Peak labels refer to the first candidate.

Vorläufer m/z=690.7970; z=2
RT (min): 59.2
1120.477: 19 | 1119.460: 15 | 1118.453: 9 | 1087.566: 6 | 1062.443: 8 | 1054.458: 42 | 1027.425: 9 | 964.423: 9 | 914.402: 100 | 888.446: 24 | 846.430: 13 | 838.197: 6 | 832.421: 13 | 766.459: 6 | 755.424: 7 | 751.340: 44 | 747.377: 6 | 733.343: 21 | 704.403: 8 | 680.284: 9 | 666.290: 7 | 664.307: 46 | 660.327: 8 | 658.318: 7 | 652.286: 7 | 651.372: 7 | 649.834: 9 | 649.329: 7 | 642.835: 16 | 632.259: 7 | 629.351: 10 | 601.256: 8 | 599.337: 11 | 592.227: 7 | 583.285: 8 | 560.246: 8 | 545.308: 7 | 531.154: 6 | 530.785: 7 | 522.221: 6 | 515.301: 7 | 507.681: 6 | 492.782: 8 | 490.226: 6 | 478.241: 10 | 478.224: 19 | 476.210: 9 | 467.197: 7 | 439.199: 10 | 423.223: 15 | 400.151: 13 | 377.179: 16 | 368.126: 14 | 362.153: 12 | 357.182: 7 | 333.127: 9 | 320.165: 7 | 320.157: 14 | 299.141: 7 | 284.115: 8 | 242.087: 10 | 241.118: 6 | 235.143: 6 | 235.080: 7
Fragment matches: 377.18 (y(3)); 478.22 (y(4)); 664.31 (y(5)); 751.34 (y(6)); 914.40 (y(7)); 1118.45 (y(9)); 320.16 (b(3)); 467.20 (b(4)); 522.22 (y(8)-H2O(2+)); 1054.46 (y(9)-CH4SO); 632.26 (y(10)-H2O(2+)); 235.14 (a(2)); 439.20 (a(4)); 368.13 (YGM[Oxidation] internal)
Suggested sequence: VYGM[Oxidation]YSWTSDR, secure
Modified residues: oxidation on M4; Bond coverage: 7 of 10; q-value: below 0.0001; From protein: Uncharacterized protein C23C11.06c (SPAC23C11.06c, O13912); Measured neutral mass: 1379.579 Da

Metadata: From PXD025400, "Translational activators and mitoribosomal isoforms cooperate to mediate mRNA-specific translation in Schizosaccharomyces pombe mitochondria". Sample species: Schizosaccharomyces pombe 927. The sample: material: mitochondria; extract: anti-cMyc immunoprecipitate. Peptides were generated by digestion with trypsin. Instrument used: timsTOF Pro.